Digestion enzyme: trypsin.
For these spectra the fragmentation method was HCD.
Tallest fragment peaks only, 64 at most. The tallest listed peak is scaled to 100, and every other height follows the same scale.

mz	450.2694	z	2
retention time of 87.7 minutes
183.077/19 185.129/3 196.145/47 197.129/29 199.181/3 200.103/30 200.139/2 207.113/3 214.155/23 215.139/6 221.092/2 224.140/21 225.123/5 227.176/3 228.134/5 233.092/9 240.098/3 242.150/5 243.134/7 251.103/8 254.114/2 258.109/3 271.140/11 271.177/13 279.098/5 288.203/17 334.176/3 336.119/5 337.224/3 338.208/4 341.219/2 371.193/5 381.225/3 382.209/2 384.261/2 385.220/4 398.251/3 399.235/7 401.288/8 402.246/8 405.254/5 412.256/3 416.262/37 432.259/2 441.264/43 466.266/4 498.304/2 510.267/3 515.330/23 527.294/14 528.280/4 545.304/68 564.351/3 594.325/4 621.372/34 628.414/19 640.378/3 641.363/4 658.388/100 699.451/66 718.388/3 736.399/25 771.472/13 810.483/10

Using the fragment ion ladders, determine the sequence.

The neutral mass is 898.524 Da for the 2+ precursor at m/z 450.2694.

y series, read from the C-terminus, beginning at water plus a proton (19.018):
y2 288.203: +269.185 = a gap that could be L/I + R
y3 416.262: +128.059 = Q
y4 545.304: +129.042 = E
y5 658.388: +113.084 = L/I
y6 771.472: +113.084 = L/I
Going from the last y ion to the whole peptide (MH+): 128.06 = Q

These singly charged ions give only part of the sequence: QLLEQ[269.185 Da]. Mass does not tell L from I, so L stands for either.

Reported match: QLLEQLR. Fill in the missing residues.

269.185: LR, 269.185 by calculation
Its calculated mass is 898.524 Da, and the precursor gives 898.524.

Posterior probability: 0.99
Ions assigned:
658.39 → y5
545.30 → y4
441.26 → p-H2O^2
416.26 → y3
214.16 → a2
224.14 → b2-H2O
288.20 → y2
527.29 → y4-H2O
771.47 → y6
271.18 → y2-NH3
243.13 → internal LE
399.24 → y3-NH3
215.14 → internal LE-CO
371.19 → internal LEQ
242.15 → b2
225.12 → b2-NH3
528.28 → y4-NH3
594.33 → b5-H2O
641.36 → y5-NH3
466.27 → b4-H2O
338.21 → b3-NH3
199.18 → internal LL-CO
337.22 → b3-H2O
240.10 → internal EQ-H2O
227.18 → internal LL
398.25 → y3-H2O
640.38 → y5-H2O
258.11 → internal EQ
Probable second peptide in the scan: AQAILNIR, charge 2, m/z 449.78; its peaks: b2 200.10, b3 271.14, y3 402.25, y4 515.33, y5 628.41, y6 699.45